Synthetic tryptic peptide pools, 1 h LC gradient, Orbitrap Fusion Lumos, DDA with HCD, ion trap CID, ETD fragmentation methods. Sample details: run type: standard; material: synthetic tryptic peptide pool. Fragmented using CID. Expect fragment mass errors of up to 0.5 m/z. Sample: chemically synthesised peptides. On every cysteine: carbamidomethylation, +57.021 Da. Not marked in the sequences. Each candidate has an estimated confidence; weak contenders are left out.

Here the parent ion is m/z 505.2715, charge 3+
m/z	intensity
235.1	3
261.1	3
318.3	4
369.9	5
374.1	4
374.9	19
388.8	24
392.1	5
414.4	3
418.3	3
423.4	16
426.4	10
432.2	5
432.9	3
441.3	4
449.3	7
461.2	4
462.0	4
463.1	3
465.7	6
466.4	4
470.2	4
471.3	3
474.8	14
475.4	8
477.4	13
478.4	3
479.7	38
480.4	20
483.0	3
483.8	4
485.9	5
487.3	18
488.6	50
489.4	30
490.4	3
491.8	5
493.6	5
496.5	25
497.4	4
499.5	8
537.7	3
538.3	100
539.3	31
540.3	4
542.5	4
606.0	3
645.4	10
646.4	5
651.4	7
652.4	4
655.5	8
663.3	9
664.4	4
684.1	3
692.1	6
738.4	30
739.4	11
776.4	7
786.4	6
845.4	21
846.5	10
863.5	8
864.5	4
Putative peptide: MPHSPLISIPHVW
Match probability: 99%
Monoisotopic mass: 1512.7911 Da
Precursor error: +1.0 ppm
Intensity explained: 60%
Backbone bonds with an ion: 8 of 12
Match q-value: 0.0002
Neutral mass: 1512.793 Da
Specificity: one end was not made by the enzyme
What each peak is: 441.3 is y3, 538.3 is y4, 651.4 is y5, 738.4 is y6, 369.9 is y6++, 426.4 is y7++, 692.1 is y12++, 663.3 is b6, 776.4 is b7, 388.8 is b7++, 863.5 is b8, 432.2 is b8++, 488.6 is b9++, 606.0 is b11++, 655.5 is b12++, 845.4 is b8-H2O, 479.7 is b9-H2O++, 423.4 is b8-H2O++ or y11-H2O+++, 499.5 is precursor-H2O+++, 539.3 is y4 13C, 652.4 is y5 13C, 664.4 is b6 13C, 739.4 is y6 13C, 846.5 is b8-H2O 13C, 864.5 is b8 13C